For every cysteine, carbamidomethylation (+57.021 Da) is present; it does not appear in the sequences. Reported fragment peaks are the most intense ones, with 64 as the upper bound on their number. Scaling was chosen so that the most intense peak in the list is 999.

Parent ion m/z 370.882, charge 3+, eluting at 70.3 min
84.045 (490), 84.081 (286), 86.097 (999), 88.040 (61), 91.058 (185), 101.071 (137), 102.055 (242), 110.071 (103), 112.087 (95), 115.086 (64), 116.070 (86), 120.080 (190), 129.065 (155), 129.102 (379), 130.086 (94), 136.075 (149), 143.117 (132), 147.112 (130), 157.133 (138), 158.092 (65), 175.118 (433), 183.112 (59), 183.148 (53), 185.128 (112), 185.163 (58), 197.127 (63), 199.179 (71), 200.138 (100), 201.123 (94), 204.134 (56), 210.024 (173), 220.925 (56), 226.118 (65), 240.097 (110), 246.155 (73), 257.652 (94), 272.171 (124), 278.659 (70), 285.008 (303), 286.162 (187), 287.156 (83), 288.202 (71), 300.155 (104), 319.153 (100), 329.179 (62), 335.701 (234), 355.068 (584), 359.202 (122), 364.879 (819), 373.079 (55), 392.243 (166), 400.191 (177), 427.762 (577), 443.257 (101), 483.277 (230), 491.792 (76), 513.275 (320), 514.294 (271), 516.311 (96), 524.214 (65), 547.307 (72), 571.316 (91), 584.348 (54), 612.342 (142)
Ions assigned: 175.118 y1, 514.294 y4, 257.652 y4²⁺, 335.701 y5²⁺, 392.243 y6²⁺, 427.762 y7²⁺, 491.792 y8²⁺, 158.092 y1-NH3, 483.277 y8-NH3²⁺, 240.097 b2-NH3, 101.071 a1, 364.879 prec-H2O³⁺, 84.045 imm. E-H2O, 86.097 imm. L/I, 102.055 imm. E, 112.087 imm. R-NH3
Best hit: QQALRPIER
Confidence in the match: very strong, 99%
Molecular formula: C47H83N17O14
Matched intensity: 45%
Bonds covered: 6 of 8
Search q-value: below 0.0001
Precursor neutral mass: 1109.624 Da
Order not fixed by the main ion series: P6-E8

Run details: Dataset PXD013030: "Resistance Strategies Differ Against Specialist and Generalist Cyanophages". Recorded for this sample: organism: Synechococcus; treatment: cyanophage infection. Enzyme: trypsin. Precursors were fragmented using HCD; instrument: Q Exactive.